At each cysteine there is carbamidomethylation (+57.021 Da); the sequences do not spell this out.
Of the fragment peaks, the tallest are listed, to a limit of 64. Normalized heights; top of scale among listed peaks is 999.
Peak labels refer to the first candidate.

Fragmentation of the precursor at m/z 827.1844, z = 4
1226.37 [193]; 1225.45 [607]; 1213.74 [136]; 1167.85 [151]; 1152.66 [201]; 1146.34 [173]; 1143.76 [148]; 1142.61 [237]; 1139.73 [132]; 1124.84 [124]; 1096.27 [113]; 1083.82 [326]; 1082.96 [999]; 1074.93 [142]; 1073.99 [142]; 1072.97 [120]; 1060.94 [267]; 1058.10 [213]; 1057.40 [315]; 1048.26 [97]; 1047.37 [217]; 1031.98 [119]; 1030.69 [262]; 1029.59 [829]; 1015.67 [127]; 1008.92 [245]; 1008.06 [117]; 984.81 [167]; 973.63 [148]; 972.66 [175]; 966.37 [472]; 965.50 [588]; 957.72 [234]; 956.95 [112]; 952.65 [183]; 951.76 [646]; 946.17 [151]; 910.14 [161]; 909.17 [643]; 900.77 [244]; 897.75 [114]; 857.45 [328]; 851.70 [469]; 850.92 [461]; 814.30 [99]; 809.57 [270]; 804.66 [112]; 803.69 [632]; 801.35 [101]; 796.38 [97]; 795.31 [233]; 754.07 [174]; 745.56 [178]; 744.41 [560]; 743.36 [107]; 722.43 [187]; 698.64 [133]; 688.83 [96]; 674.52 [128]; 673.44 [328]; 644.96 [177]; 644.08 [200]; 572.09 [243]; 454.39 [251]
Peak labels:
673.44	y5
744.41	y6 +A
857.45	y7 +I
972.66	y8 +D
1029.59	y9 +G
1142.61	y10 +I
1213.74	y11 +A
850.92	y15²⁺
957.72	y17²⁺ +NV
1008.06	y18²⁺ +T
1146.34	y20²⁺ +FE
951.76	y25³⁺
1057.40	y28³⁺ +GFI
454.39	b4
1015.67	b9
803.69	b14²⁺
909.17	b16²⁺ +PN
965.50	b17²⁺ +I
1047.37	b18²⁺ +Y
1082.96	b19²⁺ +A
1167.85	b21²⁺ +IG
1225.45	b22²⁺ +D
674.52	y5+i
745.56	y6+i
1030.69	y9+i
1143.76	y10+i
Call: K(+8)GFIPVNDK(+8)FETNVPNIYAIGDIATSHYR(+10)
Confidence: almost certain, 99%
Calculated monoisotopic mass: 3304.7091 Da | Mass error: -0.2 ppm | Backbone bonds with an ion: 15 of 28 | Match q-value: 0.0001 | Protein: Coenzyme A disulfide reductase (cdr, A6QFI1) | Residues: 256-284 | Neutral mass: 3304.708 Da

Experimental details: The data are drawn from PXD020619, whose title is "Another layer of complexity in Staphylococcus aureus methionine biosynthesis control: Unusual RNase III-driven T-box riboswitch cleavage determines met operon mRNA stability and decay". Origin (species): Staphylococcus aureus subsp. aureus str. Newman. The peptides come from proteins digested with trypsin. The method of fragmentation was CID. Fragment tolerance: 0.5 m/z.